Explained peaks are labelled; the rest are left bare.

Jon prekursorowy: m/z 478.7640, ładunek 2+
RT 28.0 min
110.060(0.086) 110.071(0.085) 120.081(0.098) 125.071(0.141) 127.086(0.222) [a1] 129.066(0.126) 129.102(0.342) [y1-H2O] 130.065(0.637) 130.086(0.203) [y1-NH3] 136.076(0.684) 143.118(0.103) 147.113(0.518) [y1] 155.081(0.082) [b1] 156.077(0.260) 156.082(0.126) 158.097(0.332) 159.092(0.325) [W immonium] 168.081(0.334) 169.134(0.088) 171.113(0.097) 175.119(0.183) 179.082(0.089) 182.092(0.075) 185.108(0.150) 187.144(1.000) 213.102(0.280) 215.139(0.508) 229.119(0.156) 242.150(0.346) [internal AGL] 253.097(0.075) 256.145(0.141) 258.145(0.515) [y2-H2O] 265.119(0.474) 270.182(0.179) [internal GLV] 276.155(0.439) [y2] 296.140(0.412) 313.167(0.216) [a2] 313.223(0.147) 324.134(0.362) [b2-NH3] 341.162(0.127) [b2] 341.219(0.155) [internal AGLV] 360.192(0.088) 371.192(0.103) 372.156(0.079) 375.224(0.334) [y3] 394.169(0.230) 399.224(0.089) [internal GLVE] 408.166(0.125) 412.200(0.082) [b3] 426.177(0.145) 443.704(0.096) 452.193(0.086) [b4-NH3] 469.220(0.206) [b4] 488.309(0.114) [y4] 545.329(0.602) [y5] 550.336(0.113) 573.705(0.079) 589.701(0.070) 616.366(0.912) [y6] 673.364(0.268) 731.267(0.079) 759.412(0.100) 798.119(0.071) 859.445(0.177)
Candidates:
1. [Delta:H(2)C(2)]-QWAGLVEK (prob. 90%)
Theoretical neutral mass: 955.5127 Da; Precursor mass error: +0.8 ppm; Protein: Apolipoprotein E (APOE, P02649); Taxon: Homo sapiens

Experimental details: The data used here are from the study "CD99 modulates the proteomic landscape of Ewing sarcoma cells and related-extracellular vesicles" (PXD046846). Species of origin: Homo sapiens. Sample conditions: strain: TC-71; material: extracellular vesicles from cell culture medium; health: Ewing sarcoma; medium: IMDM with 10% vesicle-depleted fetal bovine serum; time: 24 h conditioning; extract: RIPA lysate, tryptic digest. The digestion used trypsin. Note that the instrument was Q Exactive.